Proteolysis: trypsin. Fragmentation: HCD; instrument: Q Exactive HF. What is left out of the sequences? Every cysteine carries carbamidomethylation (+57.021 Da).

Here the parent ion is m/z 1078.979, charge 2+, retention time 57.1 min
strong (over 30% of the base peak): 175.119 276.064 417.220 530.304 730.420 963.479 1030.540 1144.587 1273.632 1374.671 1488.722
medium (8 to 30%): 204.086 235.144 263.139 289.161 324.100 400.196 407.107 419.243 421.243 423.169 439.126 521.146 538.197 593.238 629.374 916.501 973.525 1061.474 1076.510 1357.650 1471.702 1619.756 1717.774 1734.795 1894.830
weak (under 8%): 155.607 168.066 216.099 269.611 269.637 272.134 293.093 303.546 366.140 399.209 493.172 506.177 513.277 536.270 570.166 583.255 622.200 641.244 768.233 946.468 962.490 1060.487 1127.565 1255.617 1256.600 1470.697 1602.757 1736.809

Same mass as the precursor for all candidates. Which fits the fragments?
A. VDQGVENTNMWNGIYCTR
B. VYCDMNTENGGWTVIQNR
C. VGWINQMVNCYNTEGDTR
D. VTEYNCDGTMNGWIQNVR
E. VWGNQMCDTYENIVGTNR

B. Counting the matched b and y ions gives 1 for A, 19 for B, 1 for C, 2 for D and 2 for E.

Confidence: very high, 99%
Ions assigned:
175.119: y1
216.099: int. NT
235.144: a2
263.139: b2
272.134: y2-NH3
276.064: int. CD
289.161: y2
324.100: int. YC
399.209: y3-H2O
400.196: y3-NH3
407.107: int. CDM
417.220: y3
423.169: b3
439.126: int. YCD
513.277: y4-NH3
521.146: int. CDMN
530.304: y4
538.197: b4
570.166: int. YCDM
629.374: y5
730.420: y6
916.501: y7
973.525: y8
1030.540: y9
1127.565: y10-NH3
1144.587: y10
1255.617: y11-H2O
1256.600: y11-NH3
1273.632: y11
1357.650: y12-NH3
1374.671: y12
1470.697: y13-H2O
1471.702: y13-NH3
1488.722: y13
1619.756: y14
1717.774: y15-NH3
1734.795: y15
1894.830: y16